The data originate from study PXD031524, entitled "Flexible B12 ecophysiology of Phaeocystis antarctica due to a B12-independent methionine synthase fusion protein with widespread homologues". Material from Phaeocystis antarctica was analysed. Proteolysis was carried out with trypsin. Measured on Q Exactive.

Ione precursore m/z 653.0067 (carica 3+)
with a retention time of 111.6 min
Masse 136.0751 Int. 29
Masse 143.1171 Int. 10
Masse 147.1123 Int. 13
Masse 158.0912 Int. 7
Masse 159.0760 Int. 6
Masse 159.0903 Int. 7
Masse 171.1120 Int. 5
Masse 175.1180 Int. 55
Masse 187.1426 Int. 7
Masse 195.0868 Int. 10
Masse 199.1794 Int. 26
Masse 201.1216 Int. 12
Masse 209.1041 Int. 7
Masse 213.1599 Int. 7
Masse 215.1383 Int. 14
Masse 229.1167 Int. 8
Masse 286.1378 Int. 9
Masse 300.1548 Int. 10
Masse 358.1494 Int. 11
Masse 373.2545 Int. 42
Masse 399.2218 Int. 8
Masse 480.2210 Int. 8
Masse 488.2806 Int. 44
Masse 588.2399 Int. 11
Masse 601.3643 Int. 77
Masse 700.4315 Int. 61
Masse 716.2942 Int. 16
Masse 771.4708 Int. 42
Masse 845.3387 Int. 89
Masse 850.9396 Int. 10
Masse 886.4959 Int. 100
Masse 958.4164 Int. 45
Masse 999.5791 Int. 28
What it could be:
1. GHYTEGAELIDAVLDVVR (secure, 99%)
Modifications: none | Theoretical neutral mass: 1955.9953 Da | Precursor mass error: +1.5 ppm | Intensity explained: 88% | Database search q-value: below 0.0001 | Protein match: Tubulin beta chain (PANT1444_LOCUS3371, A0A7S0E3J5) | Taxon: Phaeocystis antarctica
What each peak is: [(136.0751, "imm. Y"), (143.1171, "int AV-28"), (158.0912, "y1-17"), (171.1120, "int AV"), (175.1180, "y1"), (195.0868, "b2"), (201.1216, "int ID-28"), (213.1599, "int VL"), (229.1167, "int ID"), (286.1378, "int DAV"), (300.1548, "int IDA"), (358.1494, "b3"), (373.2545, "y3"), (399.2218, "int IDAV"), (488.2806, "y4"), (588.2399, "b5"), (601.3643, "y5"), (700.4315, "y6"), (716.2942, "b7"), (771.4708, "y7"), (845.3387, "b8"), (886.4959, "y8"), (958.4164, "b9"), (999.5791, "y9")]